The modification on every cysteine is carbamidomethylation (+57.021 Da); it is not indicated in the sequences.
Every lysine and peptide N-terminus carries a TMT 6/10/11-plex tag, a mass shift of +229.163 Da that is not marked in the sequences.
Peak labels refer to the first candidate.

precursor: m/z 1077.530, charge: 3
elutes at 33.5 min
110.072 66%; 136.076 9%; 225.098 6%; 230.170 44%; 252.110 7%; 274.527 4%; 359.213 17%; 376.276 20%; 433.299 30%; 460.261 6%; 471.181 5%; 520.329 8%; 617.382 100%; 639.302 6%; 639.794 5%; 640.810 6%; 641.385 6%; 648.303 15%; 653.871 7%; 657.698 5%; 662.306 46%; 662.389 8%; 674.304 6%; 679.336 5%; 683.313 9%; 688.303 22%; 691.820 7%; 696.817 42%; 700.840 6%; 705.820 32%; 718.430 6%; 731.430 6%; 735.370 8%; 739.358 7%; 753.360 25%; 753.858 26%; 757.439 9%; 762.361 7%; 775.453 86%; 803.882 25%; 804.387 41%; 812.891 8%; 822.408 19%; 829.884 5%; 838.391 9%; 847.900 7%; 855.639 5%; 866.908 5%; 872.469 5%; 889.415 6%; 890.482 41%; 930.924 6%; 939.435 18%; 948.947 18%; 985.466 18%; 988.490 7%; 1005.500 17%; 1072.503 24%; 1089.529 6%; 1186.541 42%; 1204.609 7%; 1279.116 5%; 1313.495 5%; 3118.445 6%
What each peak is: Imm-H at 110.072 | Imm-Y at 136.076 | internal HS at 225.098 | cleaved tag at 230.170 | internal NH at 252.110 | b1 at 359.213 | y1 at 376.276 | y2 at 433.299 | b2 at 460.261 | y3 at 520.329 | y4 at 617.382 | b10++ at 662.306 | b11-H2O++ at 696.817 | b11++ at 705.820 | y5 at 718.430 | b5 at 735.370 | b12-H2O++ at 753.360 | b12-NH3++ at 753.858 | y6-H2O at 757.439 | b12++ at 762.361 | y6 at 775.453 | b13-H2O++ at 803.882 | b6-H2O at 804.387 | b13++ at 812.891 | b6 at 822.408 | b14-NH3++ at 847.900 | y7-H2O at 872.469 | y7 at 890.482 | b16-NH3++ at 948.947 | b7 at 985.466 | y8-NH3 at 988.490 | y8 at 1005.500 | b8 at 1072.503 | b9 at 1186.541 | y10 at 1204.609
Possible sequences:
  ETSTSSYSNHSLTSTTLAQDN[Deamidated]GTPSGK (99%)
Modifications: deamidation on N21
Elemental formula: C128[13C]8H218N34[15N]2O54
Monoisotopic mass: 3229.5628 Da
Cleavages seen: 20 of 26
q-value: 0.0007
Organism: Mus musculus
Residues the ladder does not order: S3-S5, S14-L17, A18-Q19

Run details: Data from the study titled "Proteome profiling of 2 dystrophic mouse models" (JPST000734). Derived from Mus musculus. Recorded for this sample: strain: C57BL/6 background; material: tibialis anterior muscle; health: mixed: healthy and Duchenne muscular dystrophy models; multiplexed genotypes: wild type, mdx, mdx52 (3 mice each); fraction: IEF fraction 42. The proteins had been digested by trypsin. Spectra from Q Exactive, fragmentation method HCD.